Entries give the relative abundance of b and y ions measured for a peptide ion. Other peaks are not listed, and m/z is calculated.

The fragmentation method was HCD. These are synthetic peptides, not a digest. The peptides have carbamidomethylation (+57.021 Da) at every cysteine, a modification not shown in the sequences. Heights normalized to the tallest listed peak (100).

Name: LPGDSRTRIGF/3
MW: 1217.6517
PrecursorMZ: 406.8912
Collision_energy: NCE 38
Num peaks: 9
166.086 17 y1
223.108 11 y2
375.224 2 y6^2+
418.741 100 y7^2+
476.254 5 y8^2+
492.293 2 y4
504.765 39 y9^2+
553.291 42 y10^2+
593.341 10 y5

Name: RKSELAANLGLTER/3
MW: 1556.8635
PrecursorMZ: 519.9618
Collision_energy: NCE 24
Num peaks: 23
175.119 3 y1
304.162 2 y2
307.685 3 b5^2+
343.203 9 b6^2+
344.703 5 y6^2+
378.722 12 b7^2+
401.725 5 y7^2+
405.209 15 y3
435.743 17 b8^2+
437.243 3 y8^2+
492.285 29 b9^2+
501.278 3 b4
518.293 14 y4
520.796 8 b10^2+
575.315 100 y5
577.338 5 b11^2+
614.362 5 b5
685.399 9 b6
688.399 20 y6
756.436 8 b7
802.442 14 y7
870.479 8 b8
873.479 5 y8

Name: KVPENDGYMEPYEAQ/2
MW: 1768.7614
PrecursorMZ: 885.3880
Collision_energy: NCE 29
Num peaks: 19
147.076 100 y1
218.114 68 y2
228.171 15 b2
347.156 10 y3
454.266 4 b4
510.219 4 y4
582.255 9 b10^2+
607.272 71 y5
630.782 14 b11^2+
683.336 11 b6
712.314 4 b12^2+
736.315 5 y6
740.357 4 b7
776.835 5 b13^2+
903.421 16 b8
1034.461 21 b9
1163.504 84 b10
1423.620 8 b12
1552.662 7 b13

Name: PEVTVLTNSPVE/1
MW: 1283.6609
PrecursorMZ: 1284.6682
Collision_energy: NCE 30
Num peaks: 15
227.103 52 b2
247.129 4 y2
326.171 100 b3
344.182 57 y3
427.219 61 b4
431.214 18 y4
526.287 53 b5
545.257 4 y5
639.371 41 b6
646.304 6 y6
740.419 18 b7
759.388 12 y7
854.462 13 b8
941.494 27 b9
1137.615 3 b11

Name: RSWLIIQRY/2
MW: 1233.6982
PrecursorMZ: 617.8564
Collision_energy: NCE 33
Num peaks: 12
182.081 100 y1
338.182 14 y2
527.319 52 b8^2+
543.304 23 b4
579.325 19 y4
656.388 81 b5
692.409 29 y5
769.472 46 b6
805.493 24 y6
897.531 36 b7
991.572 34 y7
1078.604 46 y8

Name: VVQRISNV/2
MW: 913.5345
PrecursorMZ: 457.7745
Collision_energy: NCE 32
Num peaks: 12
118.086 8 y1
199.144 15 b2
232.129 5 y2
327.203 1 b3
408.240 1 y7^2+
483.304 10 b4
588.346 11 y5
596.388 4 b5
683.420 11 b6
716.405 100 y6
797.463 21 b7
815.473 33 y7

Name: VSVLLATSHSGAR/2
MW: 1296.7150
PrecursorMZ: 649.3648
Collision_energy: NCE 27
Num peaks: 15
175.119 7 y1
187.108 6 b2
286.176 23 b3
390.210 6 y4
399.260 20 b4
450.238 14 y9^2+
506.780 34 y10^2+
527.268 16 y5
556.315 24 y11^2+
599.831 20 y12^2+
614.300 31 y6
715.348 48 y7
786.385 100 y8
899.469 58 y9
1012.553 19 y10

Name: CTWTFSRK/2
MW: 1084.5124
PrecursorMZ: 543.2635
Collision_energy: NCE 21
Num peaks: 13
147.113 14 y1
262.086 63 b2
390.246 19 y3
412.724 40 y6^2+
448.165 18 b3
463.248 16 y7^2+
470.211 14 b7^2+
537.314 47 y4
549.213 10 b4
638.362 70 y5
824.441 100 y6
925.489 8 y7
939.414 12 b7

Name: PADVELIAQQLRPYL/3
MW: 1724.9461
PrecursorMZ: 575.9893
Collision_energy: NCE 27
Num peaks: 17
132.102 42 y1
284.124 11 b3
383.193 14 b4
392.218 27 y3
459.264 6 y7^2+
494.782 9 y8^2+
512.235 25 b5
548.319 42 y4
625.319 100 b6
661.403 43 y5
667.875 35 b12^2+
738.403 36 b7
789.462 44 y6
797.933 8 b14^2+
809.440 16 b8
917.520 22 y7
988.557 20 y8

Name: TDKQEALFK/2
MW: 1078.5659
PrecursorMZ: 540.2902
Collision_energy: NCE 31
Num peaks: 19
147.113 58 y1
217.082 20 b2
294.181 71 y2
337.161 4 b6^2+
345.177 8 b3
393.703 1 b7^2+
407.265 14 y3
432.253 100 y7^2+
473.235 17 b4
478.302 30 y4
489.766 44 y8^2+
602.278 8 b5
607.345 44 y5
673.315 19 b6
735.404 80 y6
786.399 32 b7
863.499 45 y7
933.468 12 b8
978.525 10 y8

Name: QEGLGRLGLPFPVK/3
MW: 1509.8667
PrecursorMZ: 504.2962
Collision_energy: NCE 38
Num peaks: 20
147.113 58 y1
246.181 17 y2
258.108 4 b2
294.181 12 y5^2+
315.130 1 b3
343.234 100 y3
462.767 2 b9^2+
490.302 17 y4
511.293 2 b10^2+
542.337 14 y10^2+
587.355 24 y5
598.879 2 y11^2+
627.390 13 y12^2+
691.911 2 y13^2+
700.439 1 y6
757.461 3 y7
811.442 1 b8
870.545 1 y8
924.526 3 b9
1168.647 1 b11

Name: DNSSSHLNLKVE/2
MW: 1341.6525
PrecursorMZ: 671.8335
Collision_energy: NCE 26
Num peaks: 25
148.060 9 y1
230.077 16 b2
247.129 38 y2
317.109 5 b3
375.224 19 y3
426.751 2 y7^2+
470.267 2 y8^2+
484.725 1 b9^2+
488.308 6 y4
513.783 3 y9^2+
548.773 19 b10^2+
557.299 13 y10^2+
598.307 100 b11^2+
602.351 10 y5
614.320 18 y11^2+
628.232 9 b6
715.435 6 y6
741.316 14 b7
852.494 6 y7
855.359 20 b8
939.526 6 y8
968.443 53 b9
1026.558 5 y9
1096.538 21 b10
1113.590 4 y10

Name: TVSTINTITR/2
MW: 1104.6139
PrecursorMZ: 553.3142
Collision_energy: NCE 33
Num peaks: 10
175.119 4 y1
201.123 23 b2
276.167 3 y2
288.155 3 b3
389.251 2 y3
490.298 5 y4
604.341 24 y5
717.425 14 y6
818.473 12 y7
905.505 100 y8